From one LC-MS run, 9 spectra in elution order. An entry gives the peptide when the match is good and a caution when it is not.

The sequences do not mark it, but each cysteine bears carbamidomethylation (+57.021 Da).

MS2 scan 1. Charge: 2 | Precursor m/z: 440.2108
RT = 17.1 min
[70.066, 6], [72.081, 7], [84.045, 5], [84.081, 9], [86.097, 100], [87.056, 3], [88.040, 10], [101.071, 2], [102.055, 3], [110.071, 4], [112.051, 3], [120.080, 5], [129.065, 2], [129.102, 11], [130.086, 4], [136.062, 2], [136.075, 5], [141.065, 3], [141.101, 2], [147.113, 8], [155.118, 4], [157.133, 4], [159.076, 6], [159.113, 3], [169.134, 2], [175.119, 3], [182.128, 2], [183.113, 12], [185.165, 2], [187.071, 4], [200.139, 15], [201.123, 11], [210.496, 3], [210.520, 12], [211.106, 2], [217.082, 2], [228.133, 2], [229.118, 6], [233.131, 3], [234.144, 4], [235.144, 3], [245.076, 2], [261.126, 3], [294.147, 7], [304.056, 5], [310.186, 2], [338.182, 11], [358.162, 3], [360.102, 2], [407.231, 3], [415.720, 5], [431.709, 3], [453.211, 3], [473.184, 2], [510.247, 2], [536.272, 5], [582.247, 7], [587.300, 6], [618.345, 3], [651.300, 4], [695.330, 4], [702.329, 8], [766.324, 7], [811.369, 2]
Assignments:
147.113: y1 +K
294.147: y2 +M(ox)
407.231: y3 +L
536.272: y4 +E
651.300: y5 +D
766.324: y6 +D
229.118: b2 +LD
473.184: b4 +DE
129.102: y1-H2O
130.086: y1-NH3
587.300: y5-CH4SO
702.329: y6-CH4SO
211.106: b2-H2O
201.123: a2
217.082: int(DE-CO)
233.131: int(LM(ox)-CO)
245.076: int(DE)
261.126: int(LM(ox))
358.162: int(DEL)
360.102: int(DDE)
84.045: immonium E-H2O
84.081: immonium K-NH3
86.097: immonium L/I
88.040: immonium D
102.055: immonium E
What it could be:
- LDDELM(ox)K (0.99)

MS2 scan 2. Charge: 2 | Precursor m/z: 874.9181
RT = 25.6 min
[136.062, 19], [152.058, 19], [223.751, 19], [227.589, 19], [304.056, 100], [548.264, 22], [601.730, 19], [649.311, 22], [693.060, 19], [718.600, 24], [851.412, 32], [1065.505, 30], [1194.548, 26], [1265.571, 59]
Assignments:
548.264: y6
649.311: y7 +T
851.412: y9 +TT
1065.505: y11 +DV
1194.548: y12 +E
1265.571: y13 +A
What it could be:
- LGGGQAAEDVTTTASGEGK (0.90)

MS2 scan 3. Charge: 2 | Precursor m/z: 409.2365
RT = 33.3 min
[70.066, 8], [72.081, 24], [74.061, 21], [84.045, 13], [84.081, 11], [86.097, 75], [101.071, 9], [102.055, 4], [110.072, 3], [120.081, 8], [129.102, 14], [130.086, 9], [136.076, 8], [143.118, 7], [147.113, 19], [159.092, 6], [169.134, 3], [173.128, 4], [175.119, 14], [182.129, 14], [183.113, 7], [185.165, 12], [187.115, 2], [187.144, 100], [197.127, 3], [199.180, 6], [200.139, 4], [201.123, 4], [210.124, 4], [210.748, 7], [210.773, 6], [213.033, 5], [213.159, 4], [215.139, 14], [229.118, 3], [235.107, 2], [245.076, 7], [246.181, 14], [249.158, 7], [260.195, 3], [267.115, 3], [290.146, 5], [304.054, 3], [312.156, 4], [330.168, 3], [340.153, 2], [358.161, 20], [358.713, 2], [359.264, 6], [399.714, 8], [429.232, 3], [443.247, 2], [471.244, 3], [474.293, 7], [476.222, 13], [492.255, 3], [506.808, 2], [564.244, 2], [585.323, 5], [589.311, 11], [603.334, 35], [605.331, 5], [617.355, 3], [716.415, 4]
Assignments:
147.113: y1 +K
246.181: y2 +V
359.264: y3 +I
474.293: y4 +D
603.334: y5 +E
716.415: y6 +L
358.713: y6²⁺
215.139: b2 +TL
129.102: y1-H2O
130.086: y1-NH3
585.323: y5-H2O
197.127: b2-H2O
74.061: a1
187.144: a2
185.165: int(IV-CO)
201.123: int(DI-CO)
213.159: int(IV)
229.118: int(DI)
245.076: int(ED)
340.153: int(LED-H2O)
358.161: int(LED)
471.244: int(LEDI)
72.081: immonium V
84.045: immonium E-H2O
84.081: immonium K-NH3
86.097: immonium L/I
102.055: immonium E
What it could be:
- TLEDIVK (0.35)
- TLEDLVK (0.35)
- TLDEVLK (0.25)

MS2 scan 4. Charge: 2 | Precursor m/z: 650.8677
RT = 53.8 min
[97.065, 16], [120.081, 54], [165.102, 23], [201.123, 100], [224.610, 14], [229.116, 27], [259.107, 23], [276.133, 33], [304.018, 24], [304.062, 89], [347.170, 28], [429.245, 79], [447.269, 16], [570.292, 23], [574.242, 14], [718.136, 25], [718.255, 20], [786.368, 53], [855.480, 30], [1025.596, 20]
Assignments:
429.245: y4
1025.596: y10
276.133: b2 +FQ
347.170: b3 +A
259.107: b2-NH3
120.081: immonium F
What it could be:
- FQAVIELAPGQK (0.90)

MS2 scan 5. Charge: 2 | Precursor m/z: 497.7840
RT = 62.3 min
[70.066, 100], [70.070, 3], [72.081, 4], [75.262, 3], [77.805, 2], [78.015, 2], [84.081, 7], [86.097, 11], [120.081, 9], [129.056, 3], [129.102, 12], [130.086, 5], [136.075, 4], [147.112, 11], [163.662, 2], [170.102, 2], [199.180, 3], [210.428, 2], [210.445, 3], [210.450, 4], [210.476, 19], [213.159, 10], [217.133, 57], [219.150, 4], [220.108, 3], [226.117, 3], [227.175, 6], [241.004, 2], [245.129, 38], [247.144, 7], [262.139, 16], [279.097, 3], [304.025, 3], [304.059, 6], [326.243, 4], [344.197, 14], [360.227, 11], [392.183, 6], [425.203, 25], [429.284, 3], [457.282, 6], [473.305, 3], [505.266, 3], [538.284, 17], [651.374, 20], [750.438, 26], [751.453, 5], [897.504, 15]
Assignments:
147.112: y1 +K
262.139: y2 +D
425.203: y3 +Y
538.284: y4 +L
651.374: y5 +L
750.438: y6 +V
897.504: y7 +F
245.129: b2 +PF
344.197: b3 +V
457.282: b4 +L
129.102: y1-H2O
130.086: y1-NH3
217.133: a2
429.284: a4
199.180: int(LL-CO)
213.159: int(VL)
219.150: int(FV-CO)
227.175: int(LL)
247.144: int(FV)
279.097: int(YD)
326.243: int(VLL)
360.227: int(FVL)
392.183: int(LYD)
505.266: int(LLYD)
70.066: immonium P
72.081: immonium V
84.081: immonium K-NH3
86.097: immonium L/I
120.081: immonium F
136.075: immonium Y
What it could be:
- PFVLLYDK (0.99)

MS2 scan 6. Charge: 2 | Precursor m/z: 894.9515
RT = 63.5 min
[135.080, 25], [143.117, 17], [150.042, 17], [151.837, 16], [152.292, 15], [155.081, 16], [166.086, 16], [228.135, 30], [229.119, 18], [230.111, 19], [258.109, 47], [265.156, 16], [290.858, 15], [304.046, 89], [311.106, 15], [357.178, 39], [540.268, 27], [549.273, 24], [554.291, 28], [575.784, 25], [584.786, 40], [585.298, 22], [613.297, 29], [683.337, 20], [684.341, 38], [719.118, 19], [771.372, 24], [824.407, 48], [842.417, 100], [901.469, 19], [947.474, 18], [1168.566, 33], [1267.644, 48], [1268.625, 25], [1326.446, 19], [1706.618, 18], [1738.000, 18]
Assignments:
166.086: y1 +F
265.156: y2 +V
947.474: y9
613.297: b5
684.341: b6 +A
771.372: b7 +S
842.417: b8 +A
549.273: b11²⁺ +PGT
1168.566: b12 +A
584.786: b12²⁺
1267.644: b13 +V
824.407: b8-H2O
540.268: b11-H2O²⁺
575.784: b12-H2O²⁺
155.081: int(PG)
228.135: int(VQ)
229.119: int(EV)
230.111: int(ASA)
258.109: int(QE)
554.291: int(PGTAVQ)
What it could be:
- LQSHFASAPGTAVQEVF (0.99)

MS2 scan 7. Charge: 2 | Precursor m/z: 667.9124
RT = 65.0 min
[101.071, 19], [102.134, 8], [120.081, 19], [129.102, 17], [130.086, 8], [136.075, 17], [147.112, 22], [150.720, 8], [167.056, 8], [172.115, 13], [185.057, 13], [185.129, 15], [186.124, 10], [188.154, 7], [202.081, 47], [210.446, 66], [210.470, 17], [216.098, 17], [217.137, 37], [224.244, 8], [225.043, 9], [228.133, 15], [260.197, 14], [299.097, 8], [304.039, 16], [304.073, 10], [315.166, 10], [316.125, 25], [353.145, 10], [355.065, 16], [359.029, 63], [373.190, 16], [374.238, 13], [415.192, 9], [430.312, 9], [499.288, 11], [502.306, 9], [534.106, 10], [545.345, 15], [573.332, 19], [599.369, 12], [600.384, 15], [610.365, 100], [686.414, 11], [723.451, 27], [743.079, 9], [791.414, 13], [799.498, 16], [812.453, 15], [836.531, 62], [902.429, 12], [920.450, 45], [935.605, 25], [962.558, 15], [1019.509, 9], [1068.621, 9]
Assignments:
610.365: y5
723.451: y6 +I
836.531: y7 +L
935.605: y8 +V
185.129: b2 +LA
499.288: b5 +SQV
315.166: int(SQV)
101.071: immonium Q
What it could be:
- LASQVLIPQIPR (0.80)

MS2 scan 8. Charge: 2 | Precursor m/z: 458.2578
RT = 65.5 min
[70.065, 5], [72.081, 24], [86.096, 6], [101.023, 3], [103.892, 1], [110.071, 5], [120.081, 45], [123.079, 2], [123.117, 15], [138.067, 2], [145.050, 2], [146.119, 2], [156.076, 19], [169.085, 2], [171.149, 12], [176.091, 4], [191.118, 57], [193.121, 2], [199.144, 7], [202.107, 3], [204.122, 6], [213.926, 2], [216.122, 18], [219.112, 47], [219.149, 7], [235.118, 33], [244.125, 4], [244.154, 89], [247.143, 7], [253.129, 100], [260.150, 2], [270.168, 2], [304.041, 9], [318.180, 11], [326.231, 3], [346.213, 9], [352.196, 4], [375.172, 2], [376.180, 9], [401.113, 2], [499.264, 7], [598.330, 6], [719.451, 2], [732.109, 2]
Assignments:
156.076: y1 +H
253.129: y2 +P
352.196: y3 +V
499.264: y4 +F
598.330: y5 +V
219.112: b2 +AF
318.180: b3 +V
138.067: y1-H2O
235.118: y2-H2O
191.118: a2
171.149: int(VV-CO)
199.144: int(VV)
219.149: int(FV-CO)
247.143: int(FV)
346.213: int(FVV)
70.065: immonium P
72.081: immonium V
110.071: immonium H
120.081: immonium F
What it could be:
- AFVVFVPH (0.99)

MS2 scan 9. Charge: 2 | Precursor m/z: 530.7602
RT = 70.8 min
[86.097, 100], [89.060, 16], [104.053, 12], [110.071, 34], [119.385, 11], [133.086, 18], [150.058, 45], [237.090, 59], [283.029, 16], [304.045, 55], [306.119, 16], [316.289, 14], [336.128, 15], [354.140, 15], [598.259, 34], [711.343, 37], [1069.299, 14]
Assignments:
150.058: y1 +M
237.090: y2 +S
354.140: b3 +HSE
598.259: b5 +PF
711.343: b6 +L
336.128: b3-H2O
86.097: immonium L/I
104.053: immonium M
110.071: immonium H
What it could be:
- HSEPFLLSM (0.99)

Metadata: The analysed material came from Toxoplasma gondii. Parasite lysates immunoprecipitated with anti-Ty or anti-myc on protein A beads; iST kit (IP) or urea/trypsin in-solution digestion (input); nanoLC C18 90 min gradient, Q Exactive HF, data-dependent HCD. Enzyme used for proteolysis: trypsin. The mass spectrometer used for acquisition was Q Exactive HF.